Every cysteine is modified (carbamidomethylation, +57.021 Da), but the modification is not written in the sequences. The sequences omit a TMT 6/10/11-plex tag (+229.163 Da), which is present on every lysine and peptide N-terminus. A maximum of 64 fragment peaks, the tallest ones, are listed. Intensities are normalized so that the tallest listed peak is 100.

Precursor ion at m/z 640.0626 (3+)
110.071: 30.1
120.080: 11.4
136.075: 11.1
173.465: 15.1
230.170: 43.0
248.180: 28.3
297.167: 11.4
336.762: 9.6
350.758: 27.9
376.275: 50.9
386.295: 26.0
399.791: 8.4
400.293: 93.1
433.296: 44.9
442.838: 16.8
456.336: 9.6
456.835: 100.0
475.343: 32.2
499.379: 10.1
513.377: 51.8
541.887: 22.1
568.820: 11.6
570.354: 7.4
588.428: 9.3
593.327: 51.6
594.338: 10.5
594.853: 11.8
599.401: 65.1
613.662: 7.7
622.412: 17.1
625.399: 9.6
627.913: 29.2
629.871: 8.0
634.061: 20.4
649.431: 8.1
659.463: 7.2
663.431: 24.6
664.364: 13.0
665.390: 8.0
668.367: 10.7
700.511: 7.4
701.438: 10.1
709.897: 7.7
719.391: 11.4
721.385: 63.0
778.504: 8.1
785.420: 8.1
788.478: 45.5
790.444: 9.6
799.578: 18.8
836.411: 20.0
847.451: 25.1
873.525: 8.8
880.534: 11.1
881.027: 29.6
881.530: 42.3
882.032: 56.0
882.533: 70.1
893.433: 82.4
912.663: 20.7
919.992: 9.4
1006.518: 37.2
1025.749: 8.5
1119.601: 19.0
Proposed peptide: KLVLLGDGACGK (0.50) / KLVIIGDGACGK (0.50)
The sequence fits with Ile and with Leu.
Fragment matches under the best match:
m/z 456.84: b4++
m/z 400.29: b3++
m/z 893.43: y7
m/z 599.40: b7++
m/z 721.39: y5
m/z 513.38: b5++
m/z 593.33: y3
m/z 376.28: y1
m/z 433.30: y2
m/z 230.17: cleaved tag
m/z 1006.52: y8
m/z 627.91: b8++
m/z 350.76: b2++
m/z 663.43: b9++
m/z 541.89: b6++
m/z 912.66: b4
m/z 634.06: prec-H2O+++
m/z 836.41: y6
m/z 1119.60: y9
m/z 799.58: b3
m/z 664.36: y4
m/z 297.17: y3++
m/z 1025.75: b5
m/z 700.51: b2

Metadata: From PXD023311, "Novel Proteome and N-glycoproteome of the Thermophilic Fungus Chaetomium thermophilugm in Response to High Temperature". Species: Thermochaetoides thermophila. Conditions of this sample: strain: CGMCC 3.17990; material: mycelium; medium: CCM medium; time: 3 days growth; temperature: 30, 50 and 55 °C mixed in one TMT set; fraction: 5. Cleavage enzyme: trypsin. The instrument in this experiment was Q Exactive Plus; ions were fragmented by HCD.